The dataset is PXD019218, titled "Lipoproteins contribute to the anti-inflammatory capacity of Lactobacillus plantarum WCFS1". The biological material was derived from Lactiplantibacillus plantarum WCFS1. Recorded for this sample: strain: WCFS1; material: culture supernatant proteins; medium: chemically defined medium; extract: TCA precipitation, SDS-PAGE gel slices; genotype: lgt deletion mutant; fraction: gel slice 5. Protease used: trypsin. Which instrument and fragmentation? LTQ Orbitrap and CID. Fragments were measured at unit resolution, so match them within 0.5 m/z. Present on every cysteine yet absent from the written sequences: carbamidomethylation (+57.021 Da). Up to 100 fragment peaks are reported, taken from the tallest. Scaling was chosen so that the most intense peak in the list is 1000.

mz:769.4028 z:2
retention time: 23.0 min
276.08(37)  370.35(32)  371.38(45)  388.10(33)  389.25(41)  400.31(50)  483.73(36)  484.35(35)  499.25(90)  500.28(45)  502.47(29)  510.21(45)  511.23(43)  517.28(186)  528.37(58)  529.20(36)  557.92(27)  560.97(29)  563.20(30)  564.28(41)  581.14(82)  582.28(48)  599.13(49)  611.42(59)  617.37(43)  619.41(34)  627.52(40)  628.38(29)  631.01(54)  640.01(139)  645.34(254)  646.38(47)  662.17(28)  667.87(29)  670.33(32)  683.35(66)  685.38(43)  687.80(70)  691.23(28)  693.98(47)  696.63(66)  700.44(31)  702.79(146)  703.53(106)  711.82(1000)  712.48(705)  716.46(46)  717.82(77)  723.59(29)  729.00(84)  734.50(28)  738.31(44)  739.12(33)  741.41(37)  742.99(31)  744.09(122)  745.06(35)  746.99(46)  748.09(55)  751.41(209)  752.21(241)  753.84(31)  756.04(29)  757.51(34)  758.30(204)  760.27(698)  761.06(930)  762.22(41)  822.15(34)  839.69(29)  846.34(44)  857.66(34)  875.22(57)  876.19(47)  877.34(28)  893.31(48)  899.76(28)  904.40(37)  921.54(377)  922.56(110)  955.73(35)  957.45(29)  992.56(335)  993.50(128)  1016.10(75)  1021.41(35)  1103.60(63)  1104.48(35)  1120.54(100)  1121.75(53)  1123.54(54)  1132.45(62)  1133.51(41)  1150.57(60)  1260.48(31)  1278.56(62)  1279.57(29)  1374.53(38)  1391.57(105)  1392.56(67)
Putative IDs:
* N(deam)GSGTQAYLKEQLK | 0.98
PTMs: deamidation on N1 | Calculated mass: 1536.7784 Da | Precursor mass error: +8.2 ppm | Bonds covered: 10 of 13 | From protein: Iron chelatin ABC transporter, substrate binding protein (fhuD, F9USL7) | Position in protein: 78-91 | Observed mass: 1536.791 Da | Order not fixed by the main ion series: G2-T5
Peaks accounted for: 517.28 (y4+), 645.34 (y5+), 758.30 (y6+), 921.54 (y7+), 992.56 (y8+), 1120.54 (y9+), 711.82 (y13++), 893.31 (b9+), 1021.41 (b10+), 1150.57 (b11+), 1278.56 (b12+), 1391.57 (b13+), 499.25 (y4-H2O+), 741.41 (y6-NH3+), 1103.60 (y9-NH3+), 702.79 (y13-H2O++), 599.13 (b7-H2O+), 1132.45 (b11-H2O+), 1374.53 (b13-NH3+), 752.21 (a8+), 640.01 (y11++ or b12++), 760.27 (precursor-H2O++), 646.38 (y5+ 13C), 922.56 (y7+ 13C), 993.50 (y8+ 13C), 1104.48 (y9-NH3+ 13C), 1279.57 (b12+ 13C), 1392.56 (b13+ 13C)